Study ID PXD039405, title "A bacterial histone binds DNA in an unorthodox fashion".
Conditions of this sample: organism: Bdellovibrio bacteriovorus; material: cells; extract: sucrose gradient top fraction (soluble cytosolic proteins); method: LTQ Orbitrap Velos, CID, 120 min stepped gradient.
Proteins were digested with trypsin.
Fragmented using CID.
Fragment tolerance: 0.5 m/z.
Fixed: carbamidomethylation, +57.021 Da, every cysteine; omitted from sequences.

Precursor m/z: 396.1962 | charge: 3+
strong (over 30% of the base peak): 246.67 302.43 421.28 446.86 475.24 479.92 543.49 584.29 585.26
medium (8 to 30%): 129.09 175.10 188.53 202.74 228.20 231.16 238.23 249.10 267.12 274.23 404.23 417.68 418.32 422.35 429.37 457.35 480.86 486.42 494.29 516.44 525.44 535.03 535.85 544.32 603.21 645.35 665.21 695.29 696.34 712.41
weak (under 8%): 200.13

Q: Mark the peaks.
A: 584.29 y(4), 421.28 y(3), 475.24 b(4), 585.26 y(4) M+1, 302.43 b(5)^2+, 603.21 b(5), 404.23 b(3), 274.23 y(2), 422.35 y(3) M+1, 249.10 b(2)-H2O, 202.74 b(3)^2+, 238.23 b(4)^2+, 457.35 b(7)^2+, 175.10 y(1), 712.41 y(5), 516.44 y(8)-H2O^2+, 267.12 b(2), 525.44 y(8)^2+

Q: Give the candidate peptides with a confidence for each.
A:
- HEHAQYFVR	very high

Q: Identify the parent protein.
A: UDP-N-acetylmuramate--L-alanine ligase (murC, P61676, Bdellovibrio bacteriovorus), residues 408 to 416.

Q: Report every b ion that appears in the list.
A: b2, b3, b4, b5 and b7.

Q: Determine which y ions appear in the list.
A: y1, y2, y3, y4, y5 and y8.